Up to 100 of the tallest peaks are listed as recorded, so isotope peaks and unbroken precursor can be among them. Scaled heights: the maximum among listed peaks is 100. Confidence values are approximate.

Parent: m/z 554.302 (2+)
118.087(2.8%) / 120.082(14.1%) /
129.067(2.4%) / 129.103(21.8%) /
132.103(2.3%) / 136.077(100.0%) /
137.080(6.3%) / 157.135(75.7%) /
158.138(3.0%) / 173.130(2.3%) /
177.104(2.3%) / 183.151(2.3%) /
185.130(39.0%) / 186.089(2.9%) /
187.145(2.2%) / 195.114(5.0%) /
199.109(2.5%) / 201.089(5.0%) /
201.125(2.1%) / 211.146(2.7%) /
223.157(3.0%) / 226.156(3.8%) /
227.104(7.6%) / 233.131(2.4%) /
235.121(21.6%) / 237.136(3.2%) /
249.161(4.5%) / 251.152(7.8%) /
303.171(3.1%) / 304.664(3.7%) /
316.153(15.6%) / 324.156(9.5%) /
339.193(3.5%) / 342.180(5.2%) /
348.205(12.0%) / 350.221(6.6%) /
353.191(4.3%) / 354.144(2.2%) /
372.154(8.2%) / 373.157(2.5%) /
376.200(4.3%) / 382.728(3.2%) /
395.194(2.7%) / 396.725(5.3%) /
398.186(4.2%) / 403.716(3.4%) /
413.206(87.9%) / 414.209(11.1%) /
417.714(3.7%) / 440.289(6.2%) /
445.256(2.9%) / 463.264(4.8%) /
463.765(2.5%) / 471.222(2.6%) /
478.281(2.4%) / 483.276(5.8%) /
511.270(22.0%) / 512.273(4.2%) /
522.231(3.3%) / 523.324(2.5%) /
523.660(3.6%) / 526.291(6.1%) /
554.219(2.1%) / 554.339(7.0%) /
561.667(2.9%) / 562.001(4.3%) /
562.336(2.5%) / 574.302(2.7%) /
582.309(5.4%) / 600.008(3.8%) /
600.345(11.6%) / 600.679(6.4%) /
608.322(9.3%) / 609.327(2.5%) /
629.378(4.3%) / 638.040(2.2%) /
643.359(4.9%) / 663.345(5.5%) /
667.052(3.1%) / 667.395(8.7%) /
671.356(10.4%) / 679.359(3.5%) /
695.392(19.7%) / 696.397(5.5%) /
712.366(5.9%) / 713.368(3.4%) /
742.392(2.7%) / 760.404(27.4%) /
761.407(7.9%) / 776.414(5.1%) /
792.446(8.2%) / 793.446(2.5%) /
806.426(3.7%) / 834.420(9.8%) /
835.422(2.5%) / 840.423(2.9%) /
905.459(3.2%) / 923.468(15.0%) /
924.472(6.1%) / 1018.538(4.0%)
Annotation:
136.077  immonium Y
137.080  immonium Y isotope
157.135  a2
158.138  a2 isotope
183.151  internal LP-CO
185.130  b2
195.114  internal PP
199.109  internal PE-CO
201.089  y2-H2O
211.146  internal LP
223.157  internal HL-CO
227.104  internal PE
235.121  internal PH
251.152  internal HL
316.153  y3
324.156  internal PPE
339.193  b6-H2O^2+
348.205  internal PHL
395.194  y4-H2O
396.725  b7^2+
398.186  internal YPH
413.206  y4
414.209  y4 isotope
445.256  b8^2+
511.270  internal LYPH
512.273  internal LYPH isotope
526.291  y5
582.309  b5
663.345  y6
667.395  a6
671.356  internal PHLPPE
695.392  b6
696.397  b6 isotope
742.392  y7-H2O
760.404  y7
761.407  y7 isotope
792.446  b7
793.446  b7 isotope
905.459  y8-H2O
923.468  y8
924.472  y8 isotope
1018.538  b9
Peptide call: ALYPHLPPEA, 99%
Theoretical neutral mass: 1106.5760 Da
Bonds covered: 8 of 9
Organism: Homo sapiens
Precursor neutral mass: 1106.589 Da
Order not shown by the fragments: A1-L2

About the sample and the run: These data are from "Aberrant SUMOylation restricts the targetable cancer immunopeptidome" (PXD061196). Derived from Homo sapiens. Sample conditions: strain: Karpas-1106P; material: cells (cell line); health: primary mediastinal large B-cell lymphoma; extract: HLA class-I bound peptides (W6/32 immunopurification). Digestion protocol: none (no protease). Spectra were acquired by HCD fragmentation; the instrument was Q Exactive.